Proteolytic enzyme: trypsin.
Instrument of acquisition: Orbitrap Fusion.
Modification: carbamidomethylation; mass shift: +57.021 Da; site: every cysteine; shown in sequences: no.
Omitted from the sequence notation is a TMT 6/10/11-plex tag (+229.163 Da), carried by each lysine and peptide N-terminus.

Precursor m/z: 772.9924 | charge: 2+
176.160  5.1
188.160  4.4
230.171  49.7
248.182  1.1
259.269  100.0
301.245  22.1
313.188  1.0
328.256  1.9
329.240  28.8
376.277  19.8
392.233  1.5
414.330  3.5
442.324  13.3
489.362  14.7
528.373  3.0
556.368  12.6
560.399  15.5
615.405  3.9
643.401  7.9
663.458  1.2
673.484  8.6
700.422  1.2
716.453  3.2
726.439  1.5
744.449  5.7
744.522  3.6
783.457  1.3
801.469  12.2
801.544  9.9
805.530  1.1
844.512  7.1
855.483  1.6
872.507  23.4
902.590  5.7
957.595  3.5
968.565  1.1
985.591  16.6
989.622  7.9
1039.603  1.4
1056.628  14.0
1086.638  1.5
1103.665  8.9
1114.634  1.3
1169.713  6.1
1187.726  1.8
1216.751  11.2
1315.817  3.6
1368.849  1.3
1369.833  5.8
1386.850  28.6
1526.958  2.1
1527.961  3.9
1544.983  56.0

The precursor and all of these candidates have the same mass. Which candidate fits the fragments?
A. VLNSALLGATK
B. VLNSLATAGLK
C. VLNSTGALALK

Best fit: C

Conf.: firm, 99%
Annotation: whole tag at 230.171, a1 at 301.245, int. GALA at 313.188, b1 at 329.240, y1 at 376.277, a2 at 414.330, b2 at 442.324, y2 at 489.362, a3 at 528.373, b3 at 556.368, y3 at 560.399, a4 at 615.405, b4 at 643.401, y4 at 673.484, a5 at 716.453, b5-H2O at 726.439, b5 at 744.449, y5 at 744.522, b6-H2O at 783.457, b6 at 801.469, y6 at 801.544, a7 at 844.512, b7-NH3 at 855.483, b7 at 872.507, y7 at 902.590, a8 at 957.595, b8-NH3 at 968.565, b8 at 985.591, y8 at 989.622, b9-NH3 at 1039.603, b9 at 1056.628, y9-NH3 at 1086.638, y9 at 1103.665, b10 at 1169.713, y10 at 1216.751, precursor at 1544.983